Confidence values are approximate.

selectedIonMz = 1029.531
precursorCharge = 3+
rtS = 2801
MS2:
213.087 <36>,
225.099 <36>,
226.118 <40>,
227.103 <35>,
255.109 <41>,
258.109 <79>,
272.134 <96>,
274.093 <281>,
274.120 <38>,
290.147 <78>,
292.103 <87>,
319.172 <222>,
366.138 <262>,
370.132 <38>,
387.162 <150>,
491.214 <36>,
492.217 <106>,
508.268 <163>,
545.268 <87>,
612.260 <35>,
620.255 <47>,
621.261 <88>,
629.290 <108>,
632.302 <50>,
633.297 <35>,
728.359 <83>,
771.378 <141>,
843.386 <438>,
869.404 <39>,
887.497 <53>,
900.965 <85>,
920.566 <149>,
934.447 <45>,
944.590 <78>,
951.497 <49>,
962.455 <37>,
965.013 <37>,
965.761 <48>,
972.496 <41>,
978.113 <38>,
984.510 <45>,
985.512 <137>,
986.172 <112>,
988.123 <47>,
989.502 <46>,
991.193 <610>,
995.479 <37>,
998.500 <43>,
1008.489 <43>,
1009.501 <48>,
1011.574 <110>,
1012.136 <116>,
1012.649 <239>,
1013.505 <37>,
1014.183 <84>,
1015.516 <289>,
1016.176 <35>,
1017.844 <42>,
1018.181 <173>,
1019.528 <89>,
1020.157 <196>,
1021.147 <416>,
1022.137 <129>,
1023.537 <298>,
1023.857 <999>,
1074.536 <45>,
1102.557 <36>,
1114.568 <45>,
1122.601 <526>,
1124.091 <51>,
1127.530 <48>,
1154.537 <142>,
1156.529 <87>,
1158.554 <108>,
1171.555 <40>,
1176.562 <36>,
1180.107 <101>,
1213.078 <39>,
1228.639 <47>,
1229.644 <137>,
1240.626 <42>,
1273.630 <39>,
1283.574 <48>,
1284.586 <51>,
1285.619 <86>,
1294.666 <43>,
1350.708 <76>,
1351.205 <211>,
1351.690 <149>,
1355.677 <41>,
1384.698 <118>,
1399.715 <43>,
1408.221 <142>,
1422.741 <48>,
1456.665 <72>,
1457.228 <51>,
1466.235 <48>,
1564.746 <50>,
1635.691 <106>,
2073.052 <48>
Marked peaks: 1023.857 p-NH3(3+), 1122.601 y20(2+), 843.386 b7, 1023.537 p-H2O(3+), 1015.516 y9, 319.172 y3, 1351.205 y24(2+) 13C, 508.268 y9(2+), 387.162 b3, 1408.221 y25(2+), 771.378 y7-NH3, 1229.644 y22(2+), 1384.698 b24(2+), 1158.554 b10, 629.290 b5, 1180.107 y21(2+), 272.134 b2, 545.268 y5, 900.965 y16(2+), 728.359 b6, 1350.708 y24(2+), 632.302 y6, 1127.530 y10-NH3, 998.500 y9-NH3, 1399.715 y25-NH3(2+), 1240.626 y11-NH3, 255.109 b2-NH3, 1355.677 b12-H2O, 370.132 b3-NH3, 965.013 y17(2+), 227.103 int PE, 612.260 b5-NH3
Assignment: DRDLEVDTTLKSLSQQIENIRSPEGSR
Chance of being right: 0.90
Modifications: none; Calculated monoisotopic mass: 3085.5640 Da; Bonds covered: 11 of 26; Source protein: Collagen alpha-1(I) chain (COL1A1, P02452); Position in protein: 1226-1252; Taxon: Homo sapiens

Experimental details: Material from Homo sapiens was analysed. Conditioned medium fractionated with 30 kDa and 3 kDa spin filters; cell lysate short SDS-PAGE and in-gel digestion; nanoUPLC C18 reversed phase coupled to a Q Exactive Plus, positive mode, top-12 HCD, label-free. Recorded for this sample: strain: primary adipose-derived stem cells; medium: StemPro E8 serum- and albumin-free medium; time: 24 h preconditioning; method: nanoUPLC C18 reversed phase, Q Exactive Plus, positive mode, label-free. Peptides were produced with trypsin as the protease. The fragments were produced by HCD.